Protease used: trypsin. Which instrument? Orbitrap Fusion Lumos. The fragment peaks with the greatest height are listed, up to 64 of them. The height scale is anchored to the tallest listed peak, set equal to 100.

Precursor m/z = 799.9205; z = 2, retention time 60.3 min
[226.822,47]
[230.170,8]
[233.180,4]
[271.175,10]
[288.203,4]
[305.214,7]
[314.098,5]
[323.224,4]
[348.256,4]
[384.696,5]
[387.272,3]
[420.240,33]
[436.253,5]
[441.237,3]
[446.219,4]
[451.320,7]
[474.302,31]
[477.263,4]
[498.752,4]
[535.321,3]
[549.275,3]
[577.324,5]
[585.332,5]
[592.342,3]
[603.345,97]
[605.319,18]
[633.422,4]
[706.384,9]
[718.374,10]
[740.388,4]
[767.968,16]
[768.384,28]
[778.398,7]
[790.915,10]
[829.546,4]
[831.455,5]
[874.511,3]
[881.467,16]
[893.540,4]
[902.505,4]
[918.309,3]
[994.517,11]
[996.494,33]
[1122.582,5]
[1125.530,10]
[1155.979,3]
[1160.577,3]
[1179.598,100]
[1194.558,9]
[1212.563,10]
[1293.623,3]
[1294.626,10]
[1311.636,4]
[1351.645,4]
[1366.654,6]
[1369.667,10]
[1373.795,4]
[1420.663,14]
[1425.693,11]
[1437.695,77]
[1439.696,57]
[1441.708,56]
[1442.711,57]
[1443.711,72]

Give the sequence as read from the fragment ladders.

The precursor appears at m/z 799.9205 with charge 2+; its neutral mass is 1597.826 Da.

For the y series, read from the C-terminus and start from water plus a proton (19.018):
y2 288.203: +269.185 = a gap, perhaps L/I + R
y3 387.272: +99.069 = V
y4 474.302: +87.030 = S
y5 603.345: +129.043 = E
y6 718.374: +115.029 = D
y7 831.455: +113.081 = L/I
y8 994.517: +163.062 = Y
y9 1122.582: +128.065 = Q
y10 1179.598: +57.016 = G
Subtract the last y ion from the whole peptide (MH+): 419.24 = D with the terminal +304.21

Reading the b ions from the N-terminus, with a proton (1.007) as the start:
b1 420.240: +419.233 = D with the terminal +304.21
b2 477.263: +57.023 = G
b3 605.319: +128.056 = Q
b4 768.384: +163.065 = Y
b5 881.467: +113.083 = L/I
b6 996.494: +115.027 = D
b7 1125.530: +129.036 = E
b8 1212.563: +87.033 = S
b9 1311.636: +99.073 = V
From the last b ion up to MH+ less water: 269.19 = a gap, perhaps L/I + R

The steps fix [+304.2071]-DGQYLDESV[269.185 Da], where a mass stands for residues that they leave open. Leu and Ile weigh the same, so both are written L.

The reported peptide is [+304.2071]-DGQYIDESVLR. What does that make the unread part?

269.185: LR, 269.185 by calculation
Its calculated mass is 1597.827 Da, and the precursor gives 1597.826.

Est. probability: 99%
Interpreted peaks: {"1179.598": "y(10)", "603.345": "y(5)", "996.494": "b(6)", "420.240": "b(1)", "474.302": "y(4)", "768.384": "b(4)", "605.319": "b(3)", "881.467": "b(5)", "994.517": "y(8)", "790.915": "precursor-H2O 2+", "1212.563": "b(8)", "718.374": "y(6)", "1125.530": "b(7)", "271.175": "y(2)-NH3", "1194.558": "b(8)-H2O", "305.214": "whole tag", "585.332": "y(5)-H2O", "831.455": "y(7)", "1122.582": "y(9)", "577.324": "a(3)", "288.203": "y(2)", "1311.636": "b(9)", "740.388": "a(4)", "477.263": "b(2)", "1293.623": "b(9)-H2O", "387.272": "y(3)"}
Apparently also in the isolation window: [+304.2071]-MVGNPVM[+15.9949]VK[+304.2071] (2+), giving y(1) 451.320, b(2) 535.321, b(3) 592.342, b(4) 706.384, y(5) 893.540, b(6) 902.505